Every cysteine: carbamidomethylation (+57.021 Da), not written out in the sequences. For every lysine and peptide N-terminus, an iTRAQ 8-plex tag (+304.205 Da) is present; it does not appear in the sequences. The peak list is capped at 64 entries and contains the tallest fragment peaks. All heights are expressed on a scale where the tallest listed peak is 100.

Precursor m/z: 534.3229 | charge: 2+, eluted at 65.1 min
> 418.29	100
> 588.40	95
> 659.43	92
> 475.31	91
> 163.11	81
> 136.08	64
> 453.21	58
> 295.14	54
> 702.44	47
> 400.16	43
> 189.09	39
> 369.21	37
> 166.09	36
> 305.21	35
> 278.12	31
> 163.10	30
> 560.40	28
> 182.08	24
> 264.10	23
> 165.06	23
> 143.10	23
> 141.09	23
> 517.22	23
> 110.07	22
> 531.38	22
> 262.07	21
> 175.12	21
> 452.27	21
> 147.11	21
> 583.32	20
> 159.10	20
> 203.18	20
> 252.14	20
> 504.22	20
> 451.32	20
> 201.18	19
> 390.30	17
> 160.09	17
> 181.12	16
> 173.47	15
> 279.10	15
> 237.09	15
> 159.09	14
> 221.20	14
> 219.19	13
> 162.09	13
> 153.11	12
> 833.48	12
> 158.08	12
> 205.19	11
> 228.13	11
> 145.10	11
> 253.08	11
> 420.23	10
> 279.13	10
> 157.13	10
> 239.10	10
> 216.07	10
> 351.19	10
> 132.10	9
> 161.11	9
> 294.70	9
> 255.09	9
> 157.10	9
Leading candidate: LGLALNY
Probability correct: 95%
PTMs: only the fixed ones
Elemental formula: C43[13C]7H82N11[15N]O13
Monoisotopic mass: 1066.6330 Da
Error: -1.6 ppm
Share of listed intensity explained: 33%
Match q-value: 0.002
Source protein: Tyrosine 3-monooxygenase/tryptophan 5-monooxygenase activation protein gamma (YWHAG, A0A4X1UM41)
Protein positions: 173-179
Species: Sus scrofa
Specificity: one end was not made by the enzyme
Residues whose order the peaks leave open: L5-N6
Peak annotations: {"b1": 418.29, "b3": 588.40, "b4": 659.43, "b2": 475.31, "imm(Y)": 136.08, "intact tag": 305.21, "a3": 560.40, "y1": 182.08, "a1": 390.30, "y2-17": 279.10}

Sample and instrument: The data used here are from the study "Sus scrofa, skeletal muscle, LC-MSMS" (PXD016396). The sample was taken from Sus scrofa domesticus. Experimental condition: run type: fraction series; strain: Duroc x Landrace x Large White crossbred; material: longissimus dorsi skeletal muscle; multiplexed diets: control (1.31% lysine), lysine deficiency (0.83% lysine), lysine rescue, pooled reference; fraction: 8. Proteins were cut into peptides with trypsin. The spectra come from Orbitrap Fusion, and fragmentation was by HCD.